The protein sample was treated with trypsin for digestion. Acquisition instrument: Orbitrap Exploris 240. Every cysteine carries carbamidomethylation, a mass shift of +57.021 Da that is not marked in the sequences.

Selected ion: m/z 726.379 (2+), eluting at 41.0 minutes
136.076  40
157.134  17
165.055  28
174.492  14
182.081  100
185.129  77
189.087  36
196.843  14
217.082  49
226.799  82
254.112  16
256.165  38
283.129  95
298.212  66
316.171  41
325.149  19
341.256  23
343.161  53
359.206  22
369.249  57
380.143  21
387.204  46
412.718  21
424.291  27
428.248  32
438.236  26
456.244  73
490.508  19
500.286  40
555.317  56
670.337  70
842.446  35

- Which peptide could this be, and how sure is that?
  1) LALAMPSSALVDTY - 99%

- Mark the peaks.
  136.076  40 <Y immonium>
157.134  17 <a2>
165.055  28 <unknown>
174.492  14 <unknown>
182.081  100 <y1>
185.129  77 <b2>
189.087  36 <int. DT-CO>
196.843  14 <unknown>
217.082  49 <int. DT>
226.799  82 <unknown>
254.112  16 <unknown>
256.165  38 <int. ALA>
283.129  95 <y2>
298.212  66 <b3>
316.171  41 <int. LAM>
325.149  19 <unknown>
341.256  23 <a4>
343.161  53 <int. PSSA>
359.206  22 <unknown>
369.249  57 <b4>
380.143  21 <y3-H2O>
387.204  46 <int. ALAM>
412.718  21 <unknown>
424.291  27 <unknown>
428.248  32 <unknown>
438.236  26 <unknown>
456.244  73 <int. PSSAL>
490.508  19 <unknown>
500.286  40 <b5>
555.317  56 <int. PSSALV>
670.337  70 <unknown>
842.446  35 <b9>

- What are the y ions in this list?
  y1 and y2.

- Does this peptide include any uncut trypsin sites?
  No missed sites.

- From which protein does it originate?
  Peptidoglycan D,D-transpeptidase FtsI (ftsI, A0A718VQD0, Salmonella typhimurium), residues 367 to 380; number of other genes with the same peptide: 5.